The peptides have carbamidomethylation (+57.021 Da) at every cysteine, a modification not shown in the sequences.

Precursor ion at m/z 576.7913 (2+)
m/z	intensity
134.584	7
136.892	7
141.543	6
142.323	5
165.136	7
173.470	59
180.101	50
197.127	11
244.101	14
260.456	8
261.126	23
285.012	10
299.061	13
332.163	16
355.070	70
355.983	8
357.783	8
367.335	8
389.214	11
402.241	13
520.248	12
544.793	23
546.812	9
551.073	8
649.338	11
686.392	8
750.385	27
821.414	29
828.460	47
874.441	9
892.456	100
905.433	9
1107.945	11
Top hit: LM[Oxidation]AATM[Oxidation]LGQGK 0.99
Modified residues: oxidation on M2 and oxidation on M6 | Calculated monoisotopic mass: 1151.5679 Da | Precursor mass error: +0.2 ppm | Protein match: Multifunctional fusion protein (put2, B6K1X2) | Position in protein: 124-134 | Protein's organism: Schizosaccharomyces japonicus | Observed mass: 1151.568 Da
Marked peaks: b2-CH4SO (197.127); b2 (261.126); b3 (332.163); y4 (389.214); y10 2+ (520.248); precursor-CH4SO 2+ (544.793); y6 (649.338); y7 (750.385); y8 (821.414); y9-CH4SO (828.460); y9-H2O (874.441); y9 (892.456)

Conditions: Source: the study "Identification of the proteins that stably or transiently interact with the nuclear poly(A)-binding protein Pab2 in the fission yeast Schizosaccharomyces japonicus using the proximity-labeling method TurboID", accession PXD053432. The sample was taken from Schizosaccharomyces japonicus. Cells lysed in RIPA buffer; biotinylated proteins captured on streptavidin beads, trypsin-digested, desalted on SOLAµ plates; label-free nanoLC-MS/MS (Easy-nLC 1200, 60-min C18 gradient) on Orbitrap Fusion; MaxQuant search. Experimental condition: material: vegetative cells; genotype: parental strain (untagged); treatment: no bait (parental control); extract: streptavidin enrichment of biotinylated proteins. The digest was prepared with trypsin. Data were collected with HCD fragmentation on Orbitrap Fusion.